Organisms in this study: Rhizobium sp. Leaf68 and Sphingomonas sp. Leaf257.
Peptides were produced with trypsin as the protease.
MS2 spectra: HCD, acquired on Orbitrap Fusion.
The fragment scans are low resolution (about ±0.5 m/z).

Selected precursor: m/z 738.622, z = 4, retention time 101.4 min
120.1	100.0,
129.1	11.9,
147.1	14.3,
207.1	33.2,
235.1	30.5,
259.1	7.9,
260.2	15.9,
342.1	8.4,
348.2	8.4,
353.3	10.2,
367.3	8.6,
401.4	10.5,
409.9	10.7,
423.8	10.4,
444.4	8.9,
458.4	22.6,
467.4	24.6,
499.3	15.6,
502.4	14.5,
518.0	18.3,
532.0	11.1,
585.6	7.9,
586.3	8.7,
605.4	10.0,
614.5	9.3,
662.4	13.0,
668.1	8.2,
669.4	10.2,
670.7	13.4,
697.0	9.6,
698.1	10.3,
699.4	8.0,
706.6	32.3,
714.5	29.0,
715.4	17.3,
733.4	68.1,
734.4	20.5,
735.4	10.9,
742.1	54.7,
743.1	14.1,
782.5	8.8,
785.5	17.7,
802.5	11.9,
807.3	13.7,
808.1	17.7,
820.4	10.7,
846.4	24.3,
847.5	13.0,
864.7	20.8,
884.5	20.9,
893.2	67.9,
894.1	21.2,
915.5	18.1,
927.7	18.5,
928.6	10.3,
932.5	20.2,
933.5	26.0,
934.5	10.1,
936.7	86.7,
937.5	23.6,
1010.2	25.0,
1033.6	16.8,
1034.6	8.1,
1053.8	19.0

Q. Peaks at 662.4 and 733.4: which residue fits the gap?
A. Observed difference: 71.0. Matching residue: alanine (A). Residue mass: 71.0.

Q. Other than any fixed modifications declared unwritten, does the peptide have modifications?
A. Yes. Mods: oxidation on M2.

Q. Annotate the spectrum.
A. 120.1 [F immonium] | 129.1 [y1-H2O] | 147.1 [y1] | 207.1 [a2] | 235.1 [b2] | 260.2 [y2] | 348.2 [b3] | 367.3 [b7 2+] | 423.8 [b8 2+] | 502.4 [y4] | 585.6 [y10 2+] | 614.5 [y11 2+] | 662.4 [b6] | 706.6 [y13 2+] | 714.5 [y6] | 715.4 [y6 iso1] | 733.4 [b7] | 734.4 [b7 iso1] | 742.1 [y14 2+] | 785.5 [y7] | 846.4 [b8] | 847.5 [b8 iso1] | 864.7 [y16 2+] | 893.2 [y17 2+] | 915.5 [b9-H2O or y8-NH3] | 932.5 [y8] | 933.5 [b9] | 934.5 [b9 iso1] | 936.7 [y18 2+] | 1010.2 [y19 2+] | 1033.6 [y9] | 1034.6 [y9 iso1] | 1053.8 [y20 2+]

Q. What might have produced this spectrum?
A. {"SM[Oxidation]LKDAALSFSGNMAALGHTFAPDEILK": "99%"}

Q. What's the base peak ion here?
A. The peak at m/z 120.1 belongs to F immonium, i.e. the immonium ion of phenylalanine.

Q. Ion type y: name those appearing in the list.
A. y1, y2, y4, y6, y7, y8, y9, y10, y11, y13, y14, y16, y17, y18, y19 and y20.

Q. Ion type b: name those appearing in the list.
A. b2, b3, b6, b7, b8 and b9.

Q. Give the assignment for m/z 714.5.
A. m/z 714.5 is identified as y6, representing the last 6 residues (PDEILK), charge 1+.